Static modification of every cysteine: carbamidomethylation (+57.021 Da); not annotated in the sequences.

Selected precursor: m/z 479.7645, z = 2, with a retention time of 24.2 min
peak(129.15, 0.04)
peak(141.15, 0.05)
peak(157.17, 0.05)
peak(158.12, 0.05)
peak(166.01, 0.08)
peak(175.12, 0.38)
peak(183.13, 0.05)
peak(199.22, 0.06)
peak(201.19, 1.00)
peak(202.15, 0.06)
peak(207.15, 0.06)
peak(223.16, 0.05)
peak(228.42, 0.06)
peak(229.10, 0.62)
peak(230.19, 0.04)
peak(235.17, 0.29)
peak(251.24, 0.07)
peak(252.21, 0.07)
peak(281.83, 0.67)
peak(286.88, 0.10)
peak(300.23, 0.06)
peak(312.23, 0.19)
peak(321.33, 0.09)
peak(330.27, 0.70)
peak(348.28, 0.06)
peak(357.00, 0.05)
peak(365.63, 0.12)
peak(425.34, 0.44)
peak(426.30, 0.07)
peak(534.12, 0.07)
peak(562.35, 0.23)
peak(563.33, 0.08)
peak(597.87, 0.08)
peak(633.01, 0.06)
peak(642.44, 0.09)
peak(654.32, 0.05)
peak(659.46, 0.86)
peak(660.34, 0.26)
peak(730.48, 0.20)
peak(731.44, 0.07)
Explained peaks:
175.12 → y1 +R
312.23 → y2 +H
425.34 → y3 +L
562.35 → y4 +H
281.83 → y4 2+
659.46 → y5 +P
330.27 → y5 2+
730.48 → y6 +A
365.63 → y6 2+
229.10 → b2 +DL
300.23 → b3 +A
157.17 → y1-H2O
642.44 → y5-NH3
201.19 → a2
426.30 → y3 isotope
563.33 → y4 isotope
660.34 → y5 isotope
731.44 → y6 isotope
Interpretation: DLAPHLHR
Posterior probability: 0.99
Alternative assignments: n/a
Molecular formula: C42H67N15O11; Calculated mass: 957.5144 Da; Error: -0.0 ppm; Matched intensity: 79%; Cleavages seen: 6 of 7; Observed mass: 957.514 Da; Residues the ladder does not order: D1-L2

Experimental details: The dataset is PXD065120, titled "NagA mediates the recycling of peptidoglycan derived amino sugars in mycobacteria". Sample source (organism): Mycolicibacterium smegmatis. Recorded for this sample: material: whole cells; medium: Middlebrook 7H9; time: mid-exponential phase (OD600 0.8); genotype: wild type. Protease for the digest: trypsin. Acquisition instrument: Orbitrap Fusion. Expect fragment mass errors of up to 0.5 m/z.